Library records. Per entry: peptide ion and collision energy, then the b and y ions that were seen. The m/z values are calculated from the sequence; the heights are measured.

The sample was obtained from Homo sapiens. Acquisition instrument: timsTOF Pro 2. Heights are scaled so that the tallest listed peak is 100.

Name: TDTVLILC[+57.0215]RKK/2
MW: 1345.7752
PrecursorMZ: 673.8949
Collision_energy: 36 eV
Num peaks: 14
217.082 14 b2
318.130 35 b3
417.198 16 b4
431.309 18 y3
530.282 26 b5
591.340 24 y4
643.366 18 b6
704.424 43 y5
817.508 38 y6
930.592 100 y7
1029.660 24 y8
1072.582 14 b9
1130.708 11 y9
1200.677 15 b10

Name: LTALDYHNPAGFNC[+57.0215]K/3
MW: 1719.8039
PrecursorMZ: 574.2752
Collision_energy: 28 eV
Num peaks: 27
313.142 11 y5^2
348.660 1 y6^2
397.187 7 y7^2
399.260 9 b4
407.708 8 b7^2
421.186 9 y3
454.208 5 y8^2
464.730 10 b8^2
514.287 5 b5
522.738 11 y9^2
568.255 7 y4
604.269 10 y10^2
625.276 15 y5
661.783 22 y11^2
677.350 4 b6
696.313 1 y6
707.841 4 b13^2
718.325 29 y12^2
753.843 100 y13^2
793.366 20 y7
804.367 52 y14^2
814.409 6 b7
907.409 15 y8
928.452 6 b8
1044.468 11 y9
1207.531 3 y10
1322.558 7 y11

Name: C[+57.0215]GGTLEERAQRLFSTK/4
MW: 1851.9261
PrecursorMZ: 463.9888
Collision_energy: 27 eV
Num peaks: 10
376.227 100 y6^2
482.261 78 y4
489.213 44 b5
553.825 63 y9^2
595.345 49 y5
618.346 48 y10^2
682.868 53 y11^2
739.410 40 y12^2
789.934 62 y13^2
950.542 54 y8

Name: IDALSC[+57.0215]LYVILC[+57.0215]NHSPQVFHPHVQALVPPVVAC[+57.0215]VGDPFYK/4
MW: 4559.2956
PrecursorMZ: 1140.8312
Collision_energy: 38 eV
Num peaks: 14
300.155 26 b3
493.226 13 y8^2
669.324 26 y5
724.866 100 y13^2
726.346 16 y6
985.445 21 y8
992.985 30 b17^2
1056.482 16 y9
1116.053 60 b19^2
1261.686 12 b11
1352.707 22 y24^2
1448.724 11 y13
1450.720 29 b25^2
1556.797 8 b27^2

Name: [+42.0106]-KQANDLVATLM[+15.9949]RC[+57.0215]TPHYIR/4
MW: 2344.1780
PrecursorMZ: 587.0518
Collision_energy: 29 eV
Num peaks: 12
288.203 14 y2
548.803 37 b10^2
588.325 71 y4
625.300 44 y9^2
681.842 5 y10^2
767.885 57 y12^2
780.387 100 b13^2
817.419 38 y13^2
830.911 44 b14^2
1096.600 24 b10
1102.557 19 y8
1249.593 36 y9

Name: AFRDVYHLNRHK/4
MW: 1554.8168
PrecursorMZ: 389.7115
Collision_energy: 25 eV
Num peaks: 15
188.111 69 b3^2
284.172 57 y2
375.214 88 b3
402.733 80 y6^2
440.273 65 y3
484.265 100 y7^2
490.241 68 b4
533.799 56 y8^2
554.316 62 y4
589.309 43 b5
591.312 49 y9^2
636.833 57 b10^2
667.400 34 y5
752.373 49 b6
804.459 35 y6

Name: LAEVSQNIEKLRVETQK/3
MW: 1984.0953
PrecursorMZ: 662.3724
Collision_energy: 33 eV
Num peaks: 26
314.171 51 b3
376.219 37 y3
413.239 33 b4
500.271 47 b5
501.309 45 y8^2
505.262 47 y4
565.830 90 y9^2
604.330 53 y5
622.372 66 y10^2
679.394 72 y11^2
691.394 36 b12^2
742.373 41 b7
743.423 42 y12^2
760.431 63 y6
786.939 78 y13^2
836.473 98 y14^2
855.457 31 b8
873.515 28 y7
900.994 100 y15^2
920.002 35 b16^2
936.513 79 y16^2
984.500 11 b9
1001.610 38 y8
1130.653 16 y9
1243.737 53 y10
1357.780 18 y11

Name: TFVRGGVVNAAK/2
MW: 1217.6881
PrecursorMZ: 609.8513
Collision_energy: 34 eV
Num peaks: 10
249.123 48 b2
403.230 47 y4
504.293 29 b4
618.336 39 b6
717.404 100 b7
816.473 28 b8
930.516 14 b9
970.579 51 y10
1001.553 53 b10
1072.590 32 b11

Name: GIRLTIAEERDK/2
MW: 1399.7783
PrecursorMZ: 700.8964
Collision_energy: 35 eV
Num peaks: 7
541.346 30 b5
547.283 62 y4
747.363 100 y6
854.509 33 b8
860.447 63 y7
961.495 35 y8
983.552 9 b9

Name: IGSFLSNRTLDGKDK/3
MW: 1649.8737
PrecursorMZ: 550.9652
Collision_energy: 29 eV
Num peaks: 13
258.145 55 b3
405.213 34 b4
447.256 29 y4
545.306 38 b10^2
562.283 23 y5
567.299 98 y10^2
605.329 38 b6
623.841 35 y11^2
697.375 46 y12^2
740.891 100 y13^2
752.891 45 b14^2
769.402 48 y14^2
1133.591 34 y10

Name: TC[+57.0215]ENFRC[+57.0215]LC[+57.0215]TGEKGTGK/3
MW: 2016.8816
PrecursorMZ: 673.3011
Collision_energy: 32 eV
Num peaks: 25
262.086 55 b2
362.203 47 y4
389.209 67 y8^2
469.224 40 y9^2
484.689 100 b7^2
490.298 22 y5
505.171 41 b4
525.766 71 y10^2
541.231 38 b8^2
619.341 25 y6
621.247 36 b9^2
652.240 41 b5
676.362 37 y7
683.832 40 y12^2
757.366 60 y13^2
777.410 28 y8
814.388 77 y14^2
857.361 46 b14^2
878.909 62 y15^2
937.441 30 y9
958.924 42 y16^2
968.371 28 b7
1081.455 75 b8
1241.486 11 b9
1528.598 4 b12

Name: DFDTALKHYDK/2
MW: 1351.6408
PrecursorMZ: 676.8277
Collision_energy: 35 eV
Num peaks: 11
378.130 100 b3
425.203 65 y3
479.177 45 b4
562.262 33 y4
663.298 32 b6
690.357 23 y5
803.441 33 y6
928.452 57 b8
975.526 24 y8
1090.553 53 y9
1206.543 22 b10